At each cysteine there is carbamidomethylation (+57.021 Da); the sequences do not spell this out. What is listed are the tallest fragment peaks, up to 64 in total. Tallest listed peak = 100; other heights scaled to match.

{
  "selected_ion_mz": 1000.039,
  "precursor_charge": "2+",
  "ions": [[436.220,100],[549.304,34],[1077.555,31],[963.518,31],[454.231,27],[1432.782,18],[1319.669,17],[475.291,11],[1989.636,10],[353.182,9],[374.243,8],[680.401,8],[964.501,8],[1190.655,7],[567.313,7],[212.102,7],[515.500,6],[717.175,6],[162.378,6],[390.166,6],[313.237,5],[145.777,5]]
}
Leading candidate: [Gln->pyro-Glu]-QLQTILEINPEYVTNIK (confident, 99%)
Chemical formula: C91H147N21O29; Intensity explained: 87%; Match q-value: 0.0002; Protein's organism: Trichoplusia ni; Neutral mass: 1998.063 Da; Residues whose order the peaks leave open: Q1-Q3, P10-V13, N15-K17
Peak annotations: 374.24 y3+ | 475.29 y4+ | 963.52 y8+ | 1077.56 y9+ | 1190.66 y10+ | 1319.67 y11+ | 1432.78 y12+ | 353.18 b3+ | 454.23 b4+ | 567.31 b5+ | 680.40 b6+ | 436.22 b4-H2O+ | 549.30 b5-H2O+ | 212.10 int NP | 390.17 int PEY

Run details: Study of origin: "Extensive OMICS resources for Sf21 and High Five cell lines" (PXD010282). Species listed for the study: Spodoptera frugiperda and Trichoplusia ni. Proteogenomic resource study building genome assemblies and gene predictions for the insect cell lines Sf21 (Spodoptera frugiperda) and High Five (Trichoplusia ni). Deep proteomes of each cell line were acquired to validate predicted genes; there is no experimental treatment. Sample conditions: strain: High Five; material: cells; extract: tryptic peptides, high pH reversed-phase prefractionated; method: MaxQuant Andromeda peak list, HCD FTMS. The protease here was trypsin. Fragments with a clear isotope pattern were recalculated as singly charged ions.